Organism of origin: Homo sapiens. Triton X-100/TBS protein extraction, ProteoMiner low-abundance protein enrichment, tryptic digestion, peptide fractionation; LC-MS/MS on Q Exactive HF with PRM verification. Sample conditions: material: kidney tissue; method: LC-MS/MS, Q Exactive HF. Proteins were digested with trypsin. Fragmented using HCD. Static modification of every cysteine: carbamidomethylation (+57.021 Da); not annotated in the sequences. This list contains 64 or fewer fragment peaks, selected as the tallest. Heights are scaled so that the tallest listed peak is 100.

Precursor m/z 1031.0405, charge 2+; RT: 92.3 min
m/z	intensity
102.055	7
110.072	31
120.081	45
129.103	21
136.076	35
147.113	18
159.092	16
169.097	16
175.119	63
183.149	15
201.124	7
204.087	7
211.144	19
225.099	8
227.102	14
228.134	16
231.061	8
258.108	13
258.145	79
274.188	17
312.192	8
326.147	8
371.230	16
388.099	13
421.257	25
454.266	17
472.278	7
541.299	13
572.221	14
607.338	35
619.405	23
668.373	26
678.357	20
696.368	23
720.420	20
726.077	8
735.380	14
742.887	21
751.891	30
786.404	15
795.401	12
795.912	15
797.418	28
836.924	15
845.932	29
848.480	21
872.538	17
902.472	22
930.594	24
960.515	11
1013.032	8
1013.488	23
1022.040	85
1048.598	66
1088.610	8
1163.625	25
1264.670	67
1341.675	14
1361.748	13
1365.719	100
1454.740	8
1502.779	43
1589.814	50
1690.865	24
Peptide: SGLLTSHTTDSLQLWFVR (prob. 0.99)
PTMs: none | Chemical formula: C93H145N25O28 | Precursor error: -1.3 ppm | Backbone bonds with an ion: 14 of 17 | Protein: Trafficking protein particle complex subunit 12 (TRAPPC12, Q8WVT3) | Protein positions: 414-431 | Organism: Homo sapiens | Order not shown by the fragments: S1-L3, S11-L12
Fragment annotation:
175.119 y1
274.188 y2
421.257 y3
607.338 y4
720.420 y5
848.480 y6
1048.598 y8
1163.625 y9
1264.670 y10
1365.719 y11
1502.779 y12
751.891 y12^2
1589.814 y13
795.401 y13^2
1690.865 y14
845.932 y14^2
902.472 y15^2
258.145 b3
371.230 b4
472.278 b5
696.368 b7
797.418 b8
1013.488 b10
1341.675 b13
1454.740 b14
742.887 y12-H2O^2
786.404 y13-H2O^2
836.924 y14-H2O^2
454.266 b5-H2O
541.299 b6-H2O
678.357 b7-H2O
668.373 a7
1022.040 parent-H2O^2
201.124 SL internal
225.099 SH internal
326.147 TSH internal
110.072 immonium H
120.081 immonium F
159.092 immonium W